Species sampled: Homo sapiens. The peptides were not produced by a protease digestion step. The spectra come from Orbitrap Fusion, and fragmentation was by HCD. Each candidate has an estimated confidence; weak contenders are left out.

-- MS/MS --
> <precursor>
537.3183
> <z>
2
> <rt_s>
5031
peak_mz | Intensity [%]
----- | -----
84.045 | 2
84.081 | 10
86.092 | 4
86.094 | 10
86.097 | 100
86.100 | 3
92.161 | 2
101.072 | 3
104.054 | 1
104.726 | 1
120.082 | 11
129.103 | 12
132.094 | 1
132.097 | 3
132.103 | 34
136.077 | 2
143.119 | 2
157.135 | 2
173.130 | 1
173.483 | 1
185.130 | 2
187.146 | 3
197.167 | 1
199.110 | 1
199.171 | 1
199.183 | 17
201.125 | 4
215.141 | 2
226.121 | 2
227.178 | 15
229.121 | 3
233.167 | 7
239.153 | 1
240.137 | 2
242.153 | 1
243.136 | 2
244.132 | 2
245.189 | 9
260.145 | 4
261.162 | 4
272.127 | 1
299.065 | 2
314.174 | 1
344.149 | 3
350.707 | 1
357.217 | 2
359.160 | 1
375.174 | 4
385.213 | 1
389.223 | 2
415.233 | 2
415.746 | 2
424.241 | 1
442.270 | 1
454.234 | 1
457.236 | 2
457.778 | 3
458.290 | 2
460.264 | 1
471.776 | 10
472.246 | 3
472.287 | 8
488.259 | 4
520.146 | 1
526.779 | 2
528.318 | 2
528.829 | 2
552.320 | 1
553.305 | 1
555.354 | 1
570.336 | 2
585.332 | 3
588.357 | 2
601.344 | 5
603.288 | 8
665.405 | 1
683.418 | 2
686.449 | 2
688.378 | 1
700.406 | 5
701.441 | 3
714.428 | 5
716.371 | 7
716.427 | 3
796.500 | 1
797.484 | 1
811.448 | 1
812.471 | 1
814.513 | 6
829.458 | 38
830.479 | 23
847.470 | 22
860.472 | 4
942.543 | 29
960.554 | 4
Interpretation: ILMKDIDIL
Reliability: confident
Formula: C49H88N10O14S
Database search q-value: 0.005
Protein match: SWI/SNF-related matrix-associated actin-dependent regulator of chromatin subfamily A member 5 (SMARCA5, O60264)
Species: Homo sapiens
Observed mass: 1072.622 Da
Stretches of unproven order: K4-D5
Assignments:
mz,ion
86.10,immonium L/I
829.46,b_7
132.10,y_1
942.54,b_8
847.47,y_7
199.18,a_2
227.18,b_2
84.08,immonium K-NH3
471.78,b_8 2+
245.19,y_2
601.34,b_5
714.43,b_6
201.13,int(DI-CO)
960.55,y_8
375.17,int(MKD)
260.15,int(MK)
488.26,int(LMKD)
472.25,int(KDID)
344.15,int(DID)
716.43,y_6
229.12,int(DI)
415.23,b_7 2+
528.32,precursor-H2O 2+
244.13,int(KD)
457.24,int(DIDI)
357.22,int(KDI)
811.45,b_7-H2O
424.24,y_7 2+
104.05,immonium M
Another precursor seems to contribute: FLQKALEIL/2 at m/z 537.83, with b_2 261.16, b_3 389.22, b_5 588.36, y_6 686.45, b_6 701.44, y_7 814.51